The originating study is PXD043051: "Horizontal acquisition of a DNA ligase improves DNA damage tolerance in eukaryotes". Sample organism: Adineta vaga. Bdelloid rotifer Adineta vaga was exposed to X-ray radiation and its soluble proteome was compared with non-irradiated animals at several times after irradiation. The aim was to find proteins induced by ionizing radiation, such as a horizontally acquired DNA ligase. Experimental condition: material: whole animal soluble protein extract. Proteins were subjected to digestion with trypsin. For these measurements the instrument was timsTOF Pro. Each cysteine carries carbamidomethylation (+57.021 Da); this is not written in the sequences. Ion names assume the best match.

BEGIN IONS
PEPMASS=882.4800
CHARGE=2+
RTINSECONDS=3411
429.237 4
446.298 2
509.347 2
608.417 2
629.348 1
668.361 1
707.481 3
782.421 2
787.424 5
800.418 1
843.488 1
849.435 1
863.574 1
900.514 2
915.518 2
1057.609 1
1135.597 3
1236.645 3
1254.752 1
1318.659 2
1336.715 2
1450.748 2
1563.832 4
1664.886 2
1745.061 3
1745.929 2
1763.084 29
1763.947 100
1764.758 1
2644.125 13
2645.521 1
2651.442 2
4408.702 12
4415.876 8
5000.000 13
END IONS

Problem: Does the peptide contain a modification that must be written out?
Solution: Nope.

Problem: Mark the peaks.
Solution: y4 at 446.298, y7 +PED at 787.424, y8 +K at 915.518, y10 +GY at 1135.597, y11 +T at 1236.645, y12²⁺ +V at 668.361, y13 +D at 1450.748, y14 +L at 1563.832, y14²⁺ at 782.421, y15 +T at 1664.886, b4 at 429.237, b6 +VT at 629.348, b8 +GY at 849.435, b12 at 1318.659, b15-H2O²⁺ at 800.418, p at 1763.947

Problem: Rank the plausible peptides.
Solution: {"VTLDVTGYKPEDLSVK": "near certain"}

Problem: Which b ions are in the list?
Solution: b4, b6, b8 and b12.

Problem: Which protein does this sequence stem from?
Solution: SHSP domain-containing protein (EDS130_LOCUS25414, A0A814W8Z4, Adineta ricciae), residues 83 to 98; it is shared, with other genes numbering 6.

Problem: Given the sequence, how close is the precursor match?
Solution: Expected m/z 882.4749; deviation +5.8 ppm.

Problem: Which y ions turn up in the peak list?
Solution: y4, y7, y8, y10, y11, y12, y13, y14 and y15.